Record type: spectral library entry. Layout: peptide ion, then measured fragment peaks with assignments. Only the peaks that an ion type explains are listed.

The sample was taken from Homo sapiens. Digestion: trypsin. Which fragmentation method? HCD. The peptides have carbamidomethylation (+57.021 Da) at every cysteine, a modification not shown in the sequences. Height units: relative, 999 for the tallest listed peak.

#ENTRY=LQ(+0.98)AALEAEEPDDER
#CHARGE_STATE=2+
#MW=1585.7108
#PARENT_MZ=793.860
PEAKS
m/z 102.0552 intensidad 604 <immonium E>
m/z 157.1337 intensidad 326 <int AL-CO>
m/z 173.0920 intensidad 290 <int Q(+0.98)A-CO>
m/z 175.1187 intensidad 417 <y(1)>
m/z 185.1281 intensidad 424 <int AL>
m/z 201.0864 intensidad 101 <int Q(+0.98)A>
m/z 213.0864 intensidad 140 <int PD>
m/z 215.1390 intensidad 484 <a(2)>
m/z 227.1024 intensidad 97 <int EP>
m/z 243.1340 intensidad 879 <b(2)>
m/z 256.1649 intensidad 121 <int AAL>
m/z 272.1257 intensidad 150 <int Q(+0.98)AA>
m/z 304.1615 intensidad 830 <y(2)>
m/z 314.1718 intensidad 775 <b(3)>
m/z 357.2143 intensidad 138 <a(4)>
m/z 385.2080 intensidad 445 <b(4)>
m/z 419.1884 intensidad 120 <y(3)>
m/z 631.2724 intensidad 797 <y(5)>
m/z 760.3042 intensidad 158 <y(6)>
m/z 889.3431 intensidad 565 <y(7)>
m/z 960.3867 intensidad 930 <y(8)>
m/z 1089.4324 intensidad 999 <y(9)>
m/z 1202.5236 intensidad 521 <y(10)>
m/z 1273.5468 intensidad 275 <y(11)>
m/z 1344.5654 intensidad 402 <y(12)>
Confidence in the match: near certain

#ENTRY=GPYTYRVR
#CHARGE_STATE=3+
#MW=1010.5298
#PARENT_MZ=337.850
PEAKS
m/z 127.0868 intensidad 251 <a(2)>
m/z 136.0759 intensidad 112 <immonium Y>
m/z 155.0816 intensidad 79 <b(2)>
m/z 175.1191 intensidad 70 <y(1)>
m/z 237.1231 intensidad 44 <int YT-CO>
m/z 265.1184 intensidad 18 <int YT>
m/z 297.1792 intensidad 25 <y(4) 2+>
m/z 318.8434 intensidad 215 <y(7) 3+>
m/z 347.7033 intensidad 218 <y(5) 2+>
m/z 413.2626 intensidad 19 <y(3)-NH3>
m/z 420.2295 intensidad 67 <y(6)-H2O 2+>
m/z 429.2350 intensidad 999 <y(6) 2+>
m/z 477.7609 intensidad 101 <y(7) 2+>
m/z 575.3418 intensidad 25 <y(4)-H2O>
m/z 576.3264 intensidad 82 <y(4)-NH3>
m/z 584.2838 intensidad 23 <int YTYR>
m/z 677.3729 intensidad 50 <y(5)-NH3>
Confidence in the match: near certain

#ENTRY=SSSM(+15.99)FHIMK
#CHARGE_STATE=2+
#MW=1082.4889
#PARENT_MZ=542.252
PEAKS
m/z 110.0714 intensidad 84 <immonium H>
m/z 129.1024 intensidad 999 <y(1)-H2O>
m/z 130.0864 intensidad 493 <y(1)-NH3>
m/z 147.0765 intensidad 710 <a(2)>
m/z 147.1129 intensidad 804 <y(1)>
m/z 157.0604 intensidad 76 <b(2)-H2O>
m/z 175.0712 intensidad 542 <b(2)>
m/z 244.0922 intensidad 303 <b(3)-H2O>
m/z 278.1535 intensidad 620 <y(2)>
m/z 391.1257 intensidad 84 <b(4)-H2O>
m/z 391.2363 intensidad 343 <y(3)>
m/z 398.2208 intensidad 116 <int FHI>
m/z 423.2203 intensidad 411 <y(7)-CH4SO 2+>
m/z 446.2127 intensidad 81 <y(7)-H2O 2+>
m/z 455.2154 intensidad 643 <y(7) 2+>
m/z 498.7359 intensidad 278 <y(8) 2+>
m/z 528.2975 intensidad 434 <y(4)>
m/z 629.2637 intensidad 124 <b(6)-CH4SO>
m/z 665.2745 intensidad 106 <a(6)>
m/z 675.3624 intensidad 596 <y(5)>
m/z 693.2666 intensidad 85 <b(6)>
m/z 742.3506 intensidad 137 <b(7)-CH4SO>
m/z 758.3978 intensidad 110 <y(6)-CH4SO>
m/z 806.3489 intensidad 87 <b(7)>
m/z 822.4011 intensidad 286 <y(6)>
Confidence in the match: near certain